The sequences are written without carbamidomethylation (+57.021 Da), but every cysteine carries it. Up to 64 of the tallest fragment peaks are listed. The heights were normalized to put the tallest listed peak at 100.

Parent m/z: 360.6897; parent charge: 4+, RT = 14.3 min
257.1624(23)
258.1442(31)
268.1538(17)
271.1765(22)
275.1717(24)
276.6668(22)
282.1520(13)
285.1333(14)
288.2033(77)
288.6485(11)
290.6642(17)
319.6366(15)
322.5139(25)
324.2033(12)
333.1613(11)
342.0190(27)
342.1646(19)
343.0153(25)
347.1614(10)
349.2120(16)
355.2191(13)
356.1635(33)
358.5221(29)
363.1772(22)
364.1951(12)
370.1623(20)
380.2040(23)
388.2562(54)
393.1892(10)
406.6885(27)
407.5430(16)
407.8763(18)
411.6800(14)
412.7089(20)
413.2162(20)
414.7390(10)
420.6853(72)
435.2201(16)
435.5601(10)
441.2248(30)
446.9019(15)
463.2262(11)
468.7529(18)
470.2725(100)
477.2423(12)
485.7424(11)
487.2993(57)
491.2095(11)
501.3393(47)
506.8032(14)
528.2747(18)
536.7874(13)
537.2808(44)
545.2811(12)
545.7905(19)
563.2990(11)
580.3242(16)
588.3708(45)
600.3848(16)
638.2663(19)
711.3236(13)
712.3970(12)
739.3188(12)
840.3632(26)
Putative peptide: TTFHSHEIQALR
Confidence: 99%
Molecular formula: C63H98N20O19; Monoisotopic mass: 1438.7317 Da; Precursor error: -1.4 ppm; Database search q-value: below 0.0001; Precursor neutral mass: 1438.730 Da; Residues whose order the peaks leave open: H4-H6, Q9-A10, L11-R12
Assigned peaks: 288.2033 = y2, 487.2993 = y4, 600.3848 = y5, 545.7905 = y9(2+), 364.1951 = y9(3+), 413.2162 = y10(3+), 446.9019 = y11(3+), 711.3236 = b6, 356.1635 = b6(2+), 840.3632 = b7, 420.6853 = b7(2+), 271.1765 = y2-NH3, 470.2725 = y4-NH3, 712.3970 = y6-NH3, 468.7529 = y8-NH3(2+), 536.7874 = y9-H2O(2+), 537.2808 = y9-NH3(2+), 347.1614 = b6-H2O(2+), 411.6800 = b7-H2O(2+), 285.1333 = internal FH
Likely co-fragmented peptide: KHNLSLLQK (3+), giving 275.1717 = y2, 380.2040 = b3, 388.2562 = y3, 501.3393 = y4, 580.3242 = b5, 588.3708 = y5

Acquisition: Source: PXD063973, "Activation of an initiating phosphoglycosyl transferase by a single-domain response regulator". In terms of species, the sample is from Myxococcus xanthus DK 1622. The digest was prepared with trypsin. Fragmentation was carried out by HCD, with Orbitrap Exploris 480 as the instrument.